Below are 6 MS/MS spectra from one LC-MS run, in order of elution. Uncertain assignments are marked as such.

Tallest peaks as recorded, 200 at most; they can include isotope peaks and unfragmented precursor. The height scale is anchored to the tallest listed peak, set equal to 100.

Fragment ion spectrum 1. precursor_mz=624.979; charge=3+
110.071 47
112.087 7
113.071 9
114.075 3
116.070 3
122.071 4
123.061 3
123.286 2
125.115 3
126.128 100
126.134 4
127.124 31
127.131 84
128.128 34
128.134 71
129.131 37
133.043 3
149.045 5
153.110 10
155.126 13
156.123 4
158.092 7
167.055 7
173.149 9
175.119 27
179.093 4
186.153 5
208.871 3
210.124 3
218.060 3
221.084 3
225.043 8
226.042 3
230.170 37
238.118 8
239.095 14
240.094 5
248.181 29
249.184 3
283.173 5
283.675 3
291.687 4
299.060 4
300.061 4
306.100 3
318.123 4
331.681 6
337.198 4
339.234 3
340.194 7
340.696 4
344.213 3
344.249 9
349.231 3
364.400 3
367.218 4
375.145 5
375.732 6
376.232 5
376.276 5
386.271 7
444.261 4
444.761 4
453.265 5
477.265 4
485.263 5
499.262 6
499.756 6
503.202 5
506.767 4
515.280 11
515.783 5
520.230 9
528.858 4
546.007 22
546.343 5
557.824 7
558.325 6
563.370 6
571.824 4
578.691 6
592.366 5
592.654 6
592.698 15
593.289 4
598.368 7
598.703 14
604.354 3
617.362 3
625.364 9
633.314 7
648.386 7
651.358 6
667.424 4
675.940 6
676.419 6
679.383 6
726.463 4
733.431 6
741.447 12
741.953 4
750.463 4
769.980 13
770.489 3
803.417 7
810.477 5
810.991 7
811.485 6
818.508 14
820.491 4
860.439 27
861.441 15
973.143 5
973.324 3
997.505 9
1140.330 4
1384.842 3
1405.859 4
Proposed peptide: [TMT6plex]-RSHS[Phospho]VHGGLLGAGC[Carbamidomethyl]R
Certainty: 0.70
Close rivals: [TMT6plex]-RS[Phospho]HSVHGGLLGAGC[Carbamidomethyl]R 0.25
Positional isomers that this scan does not fully resolve.
Protein: Leucine-rich repeat and fibronectin type-III domain-containing protein 4 (LRFN4, Q6PJG9)
Position in protein: 607-621
Annotated peaks for the first candidate:
mz,ion
110.071,imm H
112.087,imm R-NH3
126.128,tag reporter
126.134,tag reporter
127.124,tag reporter
127.131,tag reporter
128.128,tag reporter
128.134,tag reporter
129.131,tag reporter
133.043,imm C(cam)
158.092,y1-NH3
175.119,y1
230.170,tag ion
318.123,y2-NH3
340.194,b4-H3PO4++
340.696,b4-H3PO4++ isotope
375.145,y3-NH3
386.271,b1
503.202,y5-NH3
515.280,b8-H3PO4++
515.783,b8-H3PO4++ isotope
520.230,y5
571.824,b9-H3PO4++
633.314,y6
679.383,b4-H3PO4
803.417,y8
860.439,y9
861.441,y9 isotope
997.505,y10

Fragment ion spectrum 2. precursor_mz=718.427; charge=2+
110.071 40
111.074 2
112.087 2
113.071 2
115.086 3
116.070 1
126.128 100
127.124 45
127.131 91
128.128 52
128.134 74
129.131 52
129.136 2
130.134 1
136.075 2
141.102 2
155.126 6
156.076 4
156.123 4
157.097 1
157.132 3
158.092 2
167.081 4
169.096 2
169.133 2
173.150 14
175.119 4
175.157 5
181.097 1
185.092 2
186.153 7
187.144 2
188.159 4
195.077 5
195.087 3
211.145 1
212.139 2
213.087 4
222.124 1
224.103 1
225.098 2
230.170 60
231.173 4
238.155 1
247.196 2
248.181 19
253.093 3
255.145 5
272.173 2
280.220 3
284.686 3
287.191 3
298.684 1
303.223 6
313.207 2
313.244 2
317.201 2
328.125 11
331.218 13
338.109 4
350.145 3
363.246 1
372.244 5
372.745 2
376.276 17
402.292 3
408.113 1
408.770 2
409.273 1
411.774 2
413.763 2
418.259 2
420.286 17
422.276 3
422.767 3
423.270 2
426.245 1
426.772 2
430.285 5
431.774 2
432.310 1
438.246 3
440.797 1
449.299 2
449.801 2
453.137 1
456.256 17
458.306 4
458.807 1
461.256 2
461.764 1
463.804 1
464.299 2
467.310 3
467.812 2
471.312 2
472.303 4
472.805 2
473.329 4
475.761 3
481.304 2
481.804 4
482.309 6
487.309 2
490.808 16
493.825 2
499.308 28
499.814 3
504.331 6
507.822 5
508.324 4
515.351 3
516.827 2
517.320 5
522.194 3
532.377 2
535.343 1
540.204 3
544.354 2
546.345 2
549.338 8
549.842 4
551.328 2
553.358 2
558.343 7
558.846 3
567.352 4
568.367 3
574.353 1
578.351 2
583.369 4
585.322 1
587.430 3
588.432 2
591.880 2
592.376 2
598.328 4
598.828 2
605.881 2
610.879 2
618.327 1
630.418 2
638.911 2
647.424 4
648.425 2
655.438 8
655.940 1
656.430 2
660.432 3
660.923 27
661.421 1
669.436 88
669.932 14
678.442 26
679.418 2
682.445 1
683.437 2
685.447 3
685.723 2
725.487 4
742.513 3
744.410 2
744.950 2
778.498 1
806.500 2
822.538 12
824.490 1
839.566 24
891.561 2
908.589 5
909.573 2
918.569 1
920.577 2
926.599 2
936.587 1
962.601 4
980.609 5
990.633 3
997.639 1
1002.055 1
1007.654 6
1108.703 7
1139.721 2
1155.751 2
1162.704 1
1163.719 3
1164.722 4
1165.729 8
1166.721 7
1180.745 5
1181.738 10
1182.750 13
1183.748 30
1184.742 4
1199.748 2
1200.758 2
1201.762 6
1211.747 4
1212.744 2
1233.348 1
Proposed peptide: [TMT6plex]-TVS[Phospho]PPIRK[TMT6plex]
Certainty: 0.99
Intensity explained: 54%
Cleavages seen: 6 of 7
Protein: LIM domain and actin-binding protein 1 (LIMA1, Q9UHB6)
Position in protein: 607-614
Annotated peaks:
mz,ion
112.087,imm R-NH3
126.128,tag reporter
127.124,tag reporter
127.131,tag reporter
128.128,tag reporter
128.134,tag reporter
129.131,tag reporter
129.136,tag reporter
130.134,tag reporter
230.170,tag ion
231.173,tag ion isotope
303.223,a1
331.218,b1
363.246,y4-NH3++
376.276,y1
402.292,a2
411.774,y5-NH3++
420.286,y5++
430.285,b2
464.299,internal-PPIR
481.804,b7-H3PO4++
499.308,b3-H3PO4
504.331,y7-H3PO4++
515.351,y2-NH3
532.377,y2
669.436,precursor-H3PO4++
669.932,precursor-H3PO4++ isotope
725.487,y4-NH3
742.513,y4
806.500,b6-H3PO4
822.538,y5-NH3
839.566,y5
908.589,y6-H3PO4
962.601,b7-H3PO4
1007.654,y7-H3PO4

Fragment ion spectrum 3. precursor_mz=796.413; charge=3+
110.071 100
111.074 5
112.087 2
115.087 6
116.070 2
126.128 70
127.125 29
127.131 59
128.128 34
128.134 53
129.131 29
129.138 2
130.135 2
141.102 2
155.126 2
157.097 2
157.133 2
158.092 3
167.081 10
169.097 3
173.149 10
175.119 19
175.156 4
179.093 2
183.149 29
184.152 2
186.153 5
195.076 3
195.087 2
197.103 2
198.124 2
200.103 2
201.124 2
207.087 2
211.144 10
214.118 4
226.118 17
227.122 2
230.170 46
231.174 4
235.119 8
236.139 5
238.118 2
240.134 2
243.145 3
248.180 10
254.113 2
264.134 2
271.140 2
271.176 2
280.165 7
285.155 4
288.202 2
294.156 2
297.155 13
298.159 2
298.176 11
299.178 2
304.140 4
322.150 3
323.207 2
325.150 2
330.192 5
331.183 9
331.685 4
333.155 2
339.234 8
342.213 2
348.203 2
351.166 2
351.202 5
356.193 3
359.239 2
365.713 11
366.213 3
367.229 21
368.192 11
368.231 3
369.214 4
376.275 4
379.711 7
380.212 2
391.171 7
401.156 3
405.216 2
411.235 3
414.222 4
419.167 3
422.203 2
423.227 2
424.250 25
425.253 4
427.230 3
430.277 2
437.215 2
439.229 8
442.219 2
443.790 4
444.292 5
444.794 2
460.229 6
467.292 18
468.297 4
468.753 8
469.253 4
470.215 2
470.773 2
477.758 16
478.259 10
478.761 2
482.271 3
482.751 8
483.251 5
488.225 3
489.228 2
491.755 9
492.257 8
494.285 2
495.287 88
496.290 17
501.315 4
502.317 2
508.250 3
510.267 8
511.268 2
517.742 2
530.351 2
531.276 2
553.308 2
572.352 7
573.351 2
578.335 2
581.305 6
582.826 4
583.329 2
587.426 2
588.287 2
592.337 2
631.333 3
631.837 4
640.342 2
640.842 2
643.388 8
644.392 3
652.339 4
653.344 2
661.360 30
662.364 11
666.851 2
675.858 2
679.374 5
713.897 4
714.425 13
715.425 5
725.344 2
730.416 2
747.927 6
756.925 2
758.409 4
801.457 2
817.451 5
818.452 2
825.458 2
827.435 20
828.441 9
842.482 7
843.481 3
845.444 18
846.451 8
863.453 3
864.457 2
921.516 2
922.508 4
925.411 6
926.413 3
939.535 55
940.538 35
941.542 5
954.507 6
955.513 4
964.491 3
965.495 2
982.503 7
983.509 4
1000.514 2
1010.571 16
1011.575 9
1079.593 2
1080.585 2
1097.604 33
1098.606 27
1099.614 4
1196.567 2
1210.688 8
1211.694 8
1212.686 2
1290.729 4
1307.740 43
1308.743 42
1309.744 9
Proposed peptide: [TMT6plex]-HGAPS[Phospho]PSHPISAPQAAAAAALR
Certainty: 0.95
Close rivals: [TMT6plex]-HGAPSPS[Phospho]HPISAPQAAAAAALR 0.05
Positional isomers that this scan does not fully resolve.
Intensity explained: 78%
Cleavages seen: 18 of 21
Protein: Nuclear pore complex protein Nup214 (NUP214, P35658)
Position in protein: 1077-1098
Annotated peaks for the first candidate:
mz,ion
110.071,imm H
111.074,imm H isotope
112.087,imm R-NH3
126.128,tag reporter
127.125,tag reporter
127.131,tag reporter
128.128,tag reporter
128.134,tag reporter
129.131,tag reporter
129.138,tag reporter
130.135,tag reporter
141.102,internal-AP-CO
158.092,y1-NH3
169.097,internal-AP
175.119,y1
183.149,internal-PI-CO
184.152,internal-PI-CO isotope
198.124,internal-PQ-CO
200.103,internal-QA
201.124,internal-IS
211.144,internal-PI
214.118,internal-AAA
226.118,internal-PQ
227.122,internal-PQ isotope
230.170,tag ion
231.174,tag ion isotope
235.119,internal-HP
271.140,internal-QAA
271.176,y2-NH3
280.165,internal-PIS-H2O
285.155,internal-AAAA
288.202,y2
297.155,internal-APQ
298.159,internal-APQ isotope
298.176,internal-PIS
299.178,internal-PIS isotope
304.140,internal-PSH-H2O
322.150,internal-PSH
331.183,b5-H3PO4++
331.685,b5-H3PO4++ isotope
339.234,a1
342.213,y3-NH3
348.203,internal-HPI
359.239,y3
367.229,b1
368.192,internal-APQA
368.231,b1 isotope
369.214,internal-PISA
379.711,b6-H3PO4++
380.212,b6-H3PO4++ isotope
423.227,b7-H3PO4++
424.250,b2
425.253,b2 isotope
430.277,y4
439.229,internal-PQAAA
467.292,a3
468.297,a3 isotope
491.755,b8-H3PO4++
492.257,b8-H3PO4++ isotope
495.287,b3
496.290,b3 isotope
501.315,y5
502.317,y5 isotope
510.267,internal-PQAAAA
511.268,internal-PQAAAA isotope
572.352,y6
573.351,y6 isotope
592.337,b4
640.342,b11-H3PO4++
640.842,b11-H3PO4++ isotope
643.388,y7
644.392,y7 isotope
661.360,b5-H3PO4
662.364,b5-H3PO4 isotope
675.858,b12-H3PO4++
713.897,y15-H2O++
714.425,y8
715.425,y8 isotope
758.409,b6-H3PO4
825.458,y9-NH3
842.482,y9
843.481,y9 isotope
845.444,b7-H3PO4
846.451,b7-H3PO4 isotope
922.508,y10-NH3
925.411,b7-H2O
926.413,b7-H2O isotope
939.535,y10
940.538,y10 isotope
941.542,y10 2nd isotope
1010.571,y11
1011.575,y11 isotope
1079.593,y12-H2O
1097.604,y12
1098.606,y12 isotope
1099.614,y12 2nd isotope
1210.688,y13
1211.694,y13 isotope
1212.686,y13 2nd isotope
1307.740,y14
1308.743,y14 isotope
1309.744,y14 2nd isotope

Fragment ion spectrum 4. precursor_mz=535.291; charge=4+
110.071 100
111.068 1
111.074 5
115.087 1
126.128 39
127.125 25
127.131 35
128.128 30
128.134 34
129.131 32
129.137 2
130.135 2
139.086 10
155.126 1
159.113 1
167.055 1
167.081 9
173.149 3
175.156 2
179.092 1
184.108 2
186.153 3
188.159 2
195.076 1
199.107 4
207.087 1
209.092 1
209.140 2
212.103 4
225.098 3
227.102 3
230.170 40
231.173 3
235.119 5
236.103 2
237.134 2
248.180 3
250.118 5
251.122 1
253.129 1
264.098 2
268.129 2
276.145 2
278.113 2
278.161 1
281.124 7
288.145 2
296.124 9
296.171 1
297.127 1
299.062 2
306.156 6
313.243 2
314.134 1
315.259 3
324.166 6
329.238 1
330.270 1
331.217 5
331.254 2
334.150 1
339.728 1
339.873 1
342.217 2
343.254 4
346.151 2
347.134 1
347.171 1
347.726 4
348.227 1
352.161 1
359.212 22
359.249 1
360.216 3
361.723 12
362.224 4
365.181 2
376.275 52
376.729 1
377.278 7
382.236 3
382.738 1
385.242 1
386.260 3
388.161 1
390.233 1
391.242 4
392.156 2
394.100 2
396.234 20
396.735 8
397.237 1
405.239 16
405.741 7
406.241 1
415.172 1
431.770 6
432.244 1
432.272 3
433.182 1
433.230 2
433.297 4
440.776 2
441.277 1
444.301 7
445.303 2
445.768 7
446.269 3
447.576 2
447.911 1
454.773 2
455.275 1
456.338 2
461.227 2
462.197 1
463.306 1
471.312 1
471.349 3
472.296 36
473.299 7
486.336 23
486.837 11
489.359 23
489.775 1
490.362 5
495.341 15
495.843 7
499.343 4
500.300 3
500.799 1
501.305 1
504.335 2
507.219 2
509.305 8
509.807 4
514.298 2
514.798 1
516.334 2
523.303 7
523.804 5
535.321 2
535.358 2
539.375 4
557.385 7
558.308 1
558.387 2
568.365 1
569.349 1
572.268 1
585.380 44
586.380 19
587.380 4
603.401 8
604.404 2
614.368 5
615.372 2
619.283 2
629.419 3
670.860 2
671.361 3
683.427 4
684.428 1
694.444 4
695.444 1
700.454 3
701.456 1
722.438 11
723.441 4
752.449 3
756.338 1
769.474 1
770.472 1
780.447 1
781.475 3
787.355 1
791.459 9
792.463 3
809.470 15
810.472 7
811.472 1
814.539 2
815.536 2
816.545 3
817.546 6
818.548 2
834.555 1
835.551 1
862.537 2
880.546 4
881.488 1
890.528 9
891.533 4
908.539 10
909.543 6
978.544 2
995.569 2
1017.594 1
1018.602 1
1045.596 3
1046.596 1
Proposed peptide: [TMT6plex]-ELLHSVHPES[Phospho]PNLK[TMT6plex]
Certainty: 0.99
Intensity explained: 75%
Cleavages seen: 11 of 13
Protein: Phosphatidylinositol-3,5-bisphosphate 3-phosphatase MTMR6 (MTMR6, Q9Y217)
Position in protein: 552-565
Annotated peaks:
mz,ion
110.071,imm H
111.074,imm H isotope
126.128,tag reporter
127.125,tag reporter
127.131,tag reporter
128.128,tag reporter
128.134,tag reporter
129.131,tag reporter
129.137,tag reporter
130.135,tag reporter
184.108,internal-PN-CO
199.107,internal-PE-CO
207.087,internal-HS-H2O
209.092,internal-PE-H2O
209.140,internal-VH-CO
212.103,internal-PN
225.098,internal-HS
227.102,internal-PE
230.170,tag ion
231.173,tag ion isotope
235.119,internal-HP
237.134,internal-VH
306.156,internal-HSV-H2O
324.166,internal-HSV
331.217,a1
342.217,y4-NH3++
359.212,b1
359.249,y1-NH3
360.216,b1 isotope
361.723,b4++
362.224,b4++ isotope
376.275,y1
377.278,y1 isotope
385.242,y5-H3PO4++
394.100,internal-PES[Phospho]
396.234,b5-H2O++
396.735,b5-H2O++ isotope
397.237,b5-H2O++ 2nd isotope
405.239,b5++
405.741,b5++ isotope
406.241,b5++ 2nd isotope
444.301,a2
445.303,a2 isotope
445.768,b6-H2O++
446.269,b6-H2O++ isotope
454.773,b6++
455.275,b6++ isotope
461.227,internal-HSVH
471.349,y2-H2O
472.296,b2
473.299,b2 isotope
489.359,y2
490.362,y2 isotope
514.298,b7-H2O++
514.798,b7-H2O++ isotope
523.303,b7++
523.804,b7++ isotope
557.385,a3
558.387,a3 isotope
585.380,b3
586.380,b3 isotope
587.380,b3 2nd isotope
603.401,y3
604.404,y3 isotope
670.860,b10-H3PO4++
671.361,b10-H3PO4++ isotope
683.427,y4-NH3
684.428,y4-NH3 isotope
694.444,a4
695.444,a4 isotope
700.454,y4
701.456,y4 isotope
722.438,b4
723.441,b4 isotope
769.474,y5-H3PO4
770.472,y5-H3PO4 isotope
781.475,a5
791.459,b5-H2O
792.463,b5-H2O isotope
809.470,b5
810.472,b5 isotope
811.472,b5 2nd isotope
880.546,a6
890.528,b6-H2O
891.533,b6-H2O isotope
908.539,b6
909.543,b6 isotope
995.569,y7-H3PO4
1045.596,b7
1046.596,b7 isotope

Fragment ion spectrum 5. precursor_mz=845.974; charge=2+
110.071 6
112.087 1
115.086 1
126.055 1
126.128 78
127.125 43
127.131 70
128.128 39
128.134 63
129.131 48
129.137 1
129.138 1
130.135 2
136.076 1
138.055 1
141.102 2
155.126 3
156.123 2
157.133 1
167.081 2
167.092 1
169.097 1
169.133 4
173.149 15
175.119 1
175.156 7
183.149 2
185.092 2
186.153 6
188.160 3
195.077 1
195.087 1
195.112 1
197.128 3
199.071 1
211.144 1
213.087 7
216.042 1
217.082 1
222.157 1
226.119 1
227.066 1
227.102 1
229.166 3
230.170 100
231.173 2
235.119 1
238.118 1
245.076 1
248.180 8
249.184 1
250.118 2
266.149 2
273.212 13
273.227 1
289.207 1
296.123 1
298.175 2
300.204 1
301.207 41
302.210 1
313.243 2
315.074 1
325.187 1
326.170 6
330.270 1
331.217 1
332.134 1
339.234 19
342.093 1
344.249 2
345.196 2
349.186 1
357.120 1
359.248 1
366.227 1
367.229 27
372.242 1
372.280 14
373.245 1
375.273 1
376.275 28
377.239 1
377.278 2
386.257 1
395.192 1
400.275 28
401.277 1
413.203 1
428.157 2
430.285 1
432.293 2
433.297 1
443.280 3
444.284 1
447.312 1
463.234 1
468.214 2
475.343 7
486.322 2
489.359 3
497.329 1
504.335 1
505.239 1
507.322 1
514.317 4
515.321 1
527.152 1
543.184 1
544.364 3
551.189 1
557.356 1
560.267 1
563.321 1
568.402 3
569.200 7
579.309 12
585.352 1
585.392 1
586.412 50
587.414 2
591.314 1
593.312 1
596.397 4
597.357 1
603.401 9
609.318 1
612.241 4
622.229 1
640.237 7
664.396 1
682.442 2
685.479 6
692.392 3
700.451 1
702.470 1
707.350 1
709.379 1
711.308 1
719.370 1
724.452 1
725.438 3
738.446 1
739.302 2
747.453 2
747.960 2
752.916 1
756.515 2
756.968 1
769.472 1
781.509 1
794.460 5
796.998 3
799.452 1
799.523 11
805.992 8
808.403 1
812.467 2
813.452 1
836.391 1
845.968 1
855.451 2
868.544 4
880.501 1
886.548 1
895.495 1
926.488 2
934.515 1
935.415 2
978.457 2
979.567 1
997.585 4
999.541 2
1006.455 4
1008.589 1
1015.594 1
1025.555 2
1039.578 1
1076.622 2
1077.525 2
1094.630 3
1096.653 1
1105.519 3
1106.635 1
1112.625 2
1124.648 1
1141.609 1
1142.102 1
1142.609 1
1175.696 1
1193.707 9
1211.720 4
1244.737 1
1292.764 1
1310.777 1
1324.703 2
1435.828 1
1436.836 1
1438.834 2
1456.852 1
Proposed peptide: [TMT6plex]-HPDIY[Phospho]AVPIK[TMT6plex]
Certainty: 0.99
Intensity explained: 63%
Cleavages seen: 8 of 9
Protein: Tight junction protein 2 (TJP2, Q9UDY2)
Position in protein: 1114-1123
Annotated peaks:
mz,ion
110.071,imm H
126.128,tag reporter
127.125,tag reporter
127.131,tag reporter
128.128,tag reporter
128.134,tag reporter
129.131,tag reporter
129.137,tag reporter
129.138,tag reporter
130.135,tag reporter
136.076,imm Y
216.042,imm Y(ph)
230.170,tag ion
231.173,tag ion isotope
326.170,internal-PDI
339.234,a1
359.248,y1-NH3
367.229,b1
376.275,y1
377.278,y1 isotope
428.157,internal-IY[Phospho]A
468.214,b5++
489.359,y2
543.184,internal-DIY[Phospho]A
568.402,y3-H2O
569.200,internal-PDIY[Phospho]
579.309,b3
586.412,y3
587.414,y3 isotope
640.237,internal-PDIY[Phospho]A
664.396,a4
685.479,y4
692.392,b4
739.302,internal-PDIY[Phospho]AV
756.515,y5
845.968,precursor++
935.415,b5
978.457,a6
999.541,y6
1006.455,b6
1077.525,a7
1105.519,b7
1112.625,y7
1324.703,y9

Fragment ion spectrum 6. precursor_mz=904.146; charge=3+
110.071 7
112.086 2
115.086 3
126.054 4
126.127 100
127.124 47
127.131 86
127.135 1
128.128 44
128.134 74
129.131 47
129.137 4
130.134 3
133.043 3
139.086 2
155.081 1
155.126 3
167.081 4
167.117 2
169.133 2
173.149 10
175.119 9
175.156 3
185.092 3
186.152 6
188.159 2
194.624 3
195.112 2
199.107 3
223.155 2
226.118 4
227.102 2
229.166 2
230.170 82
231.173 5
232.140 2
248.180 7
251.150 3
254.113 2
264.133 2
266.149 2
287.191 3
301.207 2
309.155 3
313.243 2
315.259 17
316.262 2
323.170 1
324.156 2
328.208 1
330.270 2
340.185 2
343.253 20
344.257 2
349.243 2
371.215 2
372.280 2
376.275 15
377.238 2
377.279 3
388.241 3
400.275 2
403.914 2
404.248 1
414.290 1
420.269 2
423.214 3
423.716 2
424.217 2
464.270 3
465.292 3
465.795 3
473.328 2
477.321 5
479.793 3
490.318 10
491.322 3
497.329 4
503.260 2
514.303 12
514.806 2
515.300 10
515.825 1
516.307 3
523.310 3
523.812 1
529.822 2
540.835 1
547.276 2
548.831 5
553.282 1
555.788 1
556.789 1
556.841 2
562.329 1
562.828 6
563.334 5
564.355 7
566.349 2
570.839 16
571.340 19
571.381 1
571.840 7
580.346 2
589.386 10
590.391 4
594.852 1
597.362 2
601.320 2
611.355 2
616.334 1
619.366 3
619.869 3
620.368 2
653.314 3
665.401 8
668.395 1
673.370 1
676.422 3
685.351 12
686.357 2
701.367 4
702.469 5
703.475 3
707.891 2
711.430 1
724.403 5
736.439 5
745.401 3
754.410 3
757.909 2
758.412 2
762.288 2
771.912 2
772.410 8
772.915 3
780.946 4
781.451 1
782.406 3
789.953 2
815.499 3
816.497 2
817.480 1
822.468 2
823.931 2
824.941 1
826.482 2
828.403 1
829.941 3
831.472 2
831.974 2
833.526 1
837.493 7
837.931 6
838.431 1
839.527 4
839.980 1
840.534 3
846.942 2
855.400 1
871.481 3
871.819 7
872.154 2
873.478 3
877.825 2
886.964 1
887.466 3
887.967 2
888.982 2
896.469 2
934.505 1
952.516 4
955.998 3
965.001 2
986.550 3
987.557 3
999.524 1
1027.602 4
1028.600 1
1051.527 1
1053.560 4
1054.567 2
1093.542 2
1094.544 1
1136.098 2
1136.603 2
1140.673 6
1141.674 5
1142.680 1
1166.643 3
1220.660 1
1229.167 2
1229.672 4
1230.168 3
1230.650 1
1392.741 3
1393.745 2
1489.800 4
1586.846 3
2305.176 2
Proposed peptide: [TMT6plex]-IPC[Carbamidomethyl]K[TMT6plex]S[Phospho]PPPELTDTATSTK[TMT6plex]
Certainty: 0.99
Intensity explained: 57%
Cleavages seen: 13 of 17
Protein: Proliferation marker protein Ki-67 (MKI67, P46013)
Position in protein: 2584-2601
Annotated peaks:
mz,ion
126.127,tag reporter
127.124,tag reporter
127.131,tag reporter
127.135,tag reporter
128.128,tag reporter
128.134,tag reporter
129.131,tag reporter
129.137,tag reporter
130.134,tag reporter
133.043,imm C(cam)
230.170,tag ion
231.173,tag ion isotope
315.259,a1
316.262,a1 isotope
324.156,internal-PPE
340.185,internal-PEL
343.253,b1
344.257,b1 isotope
376.275,y1
377.279,y1 isotope
477.321,y2
564.355,y3
653.314,internal-PPELTD
665.401,y4
736.439,y5
745.401,y12++
837.493,y6
871.481,precursor-H3PO4+++
871.819,precursor-H3PO4+++ isotope
872.154,precursor-H3PO4+++ 2nd isotope
934.505,y7-H2O
952.516,y7
1053.560,y8
1054.567,y8 isotope
1166.643,y9
1392.741,y11
1393.745,y11 isotope
1489.800,y12
1586.846,y13

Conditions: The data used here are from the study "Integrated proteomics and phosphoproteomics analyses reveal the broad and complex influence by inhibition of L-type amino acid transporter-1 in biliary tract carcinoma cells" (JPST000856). Sample source (organism): Homo sapiens. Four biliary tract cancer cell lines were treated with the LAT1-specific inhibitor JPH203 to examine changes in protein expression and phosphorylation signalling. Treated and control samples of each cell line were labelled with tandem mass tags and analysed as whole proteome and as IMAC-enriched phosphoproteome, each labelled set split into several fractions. Protein digestion was performed with trypsin. Instrument used: Q Exactive.